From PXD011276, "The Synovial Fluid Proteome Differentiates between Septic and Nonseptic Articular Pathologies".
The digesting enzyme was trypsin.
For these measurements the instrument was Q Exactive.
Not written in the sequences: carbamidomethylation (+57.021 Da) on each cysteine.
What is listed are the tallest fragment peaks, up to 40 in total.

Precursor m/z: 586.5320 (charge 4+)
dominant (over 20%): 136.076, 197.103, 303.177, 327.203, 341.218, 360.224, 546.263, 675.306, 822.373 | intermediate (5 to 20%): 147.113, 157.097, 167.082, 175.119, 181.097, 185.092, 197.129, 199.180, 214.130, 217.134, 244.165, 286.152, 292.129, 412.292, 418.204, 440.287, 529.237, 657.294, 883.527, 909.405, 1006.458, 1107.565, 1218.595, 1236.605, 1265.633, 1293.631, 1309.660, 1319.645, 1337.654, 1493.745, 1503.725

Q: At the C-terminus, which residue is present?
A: R, arginine.

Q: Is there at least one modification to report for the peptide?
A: No reportable modification.

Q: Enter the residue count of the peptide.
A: 20 residues in total.

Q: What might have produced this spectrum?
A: GRPGPRPWCATTPSFEQDQR
Reliability: very high, 99%

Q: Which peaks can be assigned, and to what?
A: int. PS-CO at 157.097 | int. PS-H2O at 167.082 | y1+ at 175.119 | int. PS at 185.092 | b2-NH3+ at 197.103 | b2+ at 214.130 | y2-NH3+ at 286.152 | y2+ at 303.177 | y3+ at 418.204 | y4-NH3+ at 529.237 | y4+ at 546.263 | y5-H2O+ at 657.294 | y5+ at 675.306 | y6+ at 822.373 | y7+ at 909.405 | y8+ at 1006.458 | b11-H2O+ at 1218.595 | b11+ at 1236.605 | a12+ at 1309.660 | b12-H2O+ at 1319.645 | b12+ at 1337.654 | b14-H2O+ at 1503.725

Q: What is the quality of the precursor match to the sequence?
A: The calculated m/z comes out at 586.5316, for an error of +0.6 ppm.

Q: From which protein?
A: Coagulation factor XII (F12, F7DGR1), residues 65 to 84.

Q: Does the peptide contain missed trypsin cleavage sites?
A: It has none.